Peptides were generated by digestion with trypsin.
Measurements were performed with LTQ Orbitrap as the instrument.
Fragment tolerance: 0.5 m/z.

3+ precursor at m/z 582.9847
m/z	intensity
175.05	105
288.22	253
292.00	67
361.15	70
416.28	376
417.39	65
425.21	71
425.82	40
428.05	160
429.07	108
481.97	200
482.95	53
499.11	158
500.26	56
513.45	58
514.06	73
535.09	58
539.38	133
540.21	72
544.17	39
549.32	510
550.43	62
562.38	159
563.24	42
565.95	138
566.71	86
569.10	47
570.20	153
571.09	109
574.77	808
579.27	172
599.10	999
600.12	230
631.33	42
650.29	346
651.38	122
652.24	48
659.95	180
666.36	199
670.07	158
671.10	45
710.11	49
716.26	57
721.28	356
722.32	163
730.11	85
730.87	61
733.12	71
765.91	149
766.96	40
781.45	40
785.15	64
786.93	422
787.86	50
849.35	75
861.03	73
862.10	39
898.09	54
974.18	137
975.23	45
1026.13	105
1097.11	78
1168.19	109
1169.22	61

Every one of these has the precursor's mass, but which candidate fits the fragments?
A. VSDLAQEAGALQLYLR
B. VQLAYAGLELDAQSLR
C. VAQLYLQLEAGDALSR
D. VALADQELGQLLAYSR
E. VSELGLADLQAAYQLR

E, i.e. VSELGLADLQAAYQLR.

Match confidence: very strong, 99%
Explained peaks: 175.05 y1, 288.22 y2, 361.15 y6^2, 416.28 y3, 417.39 y3 13C, 425.21 y7^2, 481.97 y8^2, 539.38 y9^2, 549.32 b11^2, 562.38 y4-17, 563.24 y4-17 13C, 565.95 y10-18^2, 574.77 y10^2, 579.27 y4, 599.10 b6, 600.12 b6 13C, 631.33 y11^2, 650.29 y5, 651.38 y5 13C, 659.95 y12^2, 666.36 b13^2, 670.07 b7, 671.10 b7 13C, 716.26 y13^2, 721.28 y6, 722.32 y6 13C, 785.15 b8, 786.93 b15^2, 849.35 y7